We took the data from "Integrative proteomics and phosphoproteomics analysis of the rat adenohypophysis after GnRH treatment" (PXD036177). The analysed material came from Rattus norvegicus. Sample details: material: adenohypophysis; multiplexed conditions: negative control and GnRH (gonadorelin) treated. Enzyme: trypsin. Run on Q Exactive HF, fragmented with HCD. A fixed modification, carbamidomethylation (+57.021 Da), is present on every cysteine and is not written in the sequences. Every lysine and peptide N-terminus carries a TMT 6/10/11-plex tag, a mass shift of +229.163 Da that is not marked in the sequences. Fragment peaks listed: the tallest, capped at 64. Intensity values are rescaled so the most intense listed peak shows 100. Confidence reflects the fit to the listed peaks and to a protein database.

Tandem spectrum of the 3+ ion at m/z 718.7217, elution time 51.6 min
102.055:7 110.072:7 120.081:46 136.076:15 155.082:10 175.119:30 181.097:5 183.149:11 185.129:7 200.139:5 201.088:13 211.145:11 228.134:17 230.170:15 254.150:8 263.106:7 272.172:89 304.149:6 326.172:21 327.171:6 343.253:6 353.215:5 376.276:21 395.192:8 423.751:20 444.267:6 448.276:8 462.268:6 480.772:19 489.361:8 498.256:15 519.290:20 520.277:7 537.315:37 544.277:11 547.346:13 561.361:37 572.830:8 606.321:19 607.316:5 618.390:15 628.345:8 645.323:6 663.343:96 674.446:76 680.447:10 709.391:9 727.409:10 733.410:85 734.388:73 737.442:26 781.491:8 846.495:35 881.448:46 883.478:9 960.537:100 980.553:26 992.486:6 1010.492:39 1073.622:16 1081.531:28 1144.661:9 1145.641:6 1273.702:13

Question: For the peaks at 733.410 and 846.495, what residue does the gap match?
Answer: The observed gap, 113.085, agrees with the residue mass of leucine or isoleucine (L/I), 113.084.

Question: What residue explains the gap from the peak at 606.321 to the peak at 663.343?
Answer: Subtraction gives 57.022, which matches the residue mass of glycine (G) (57.021).

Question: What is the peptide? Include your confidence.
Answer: LGFADLNLAEFAGSGSTVR (almost certain)

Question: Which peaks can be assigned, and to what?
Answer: 960.537 = b(7)+, 663.343 = y(7)+, 733.410 = b(5)+, 120.081 = imm F, 881.448 = y(9)+, 1010.492 = y(10)+, 846.495 = b(6)+, 175.119 = y(1)+, 1081.531 = y(11)+, 519.290 = y(5)+, 606.321 = y(6)+, 228.134 = int LN, 1073.622 = b(8)+, 230.170 = cleaved tag, 1273.702 = b(10)+, 547.346 = b(3)+, 201.088 = int AE, 1144.661 = b(9)+, 185.129 = int LA, 102.055 = imm E, 992.486 = y(10)-H2O+, 462.268 = y(4)+, 343.253 = b(1)+, 200.139 = int LN-CO
Probably co-isolated: AFLIPLDSSPGVVLQDPR [z=3] - 272.172 = y(2)+, 448.276 = b(2)+, 561.361 = b(3)+, 628.345 = y(5)+, 674.446 = b(4)+, 727.409 = y(6)+, 980.553 = y(9)+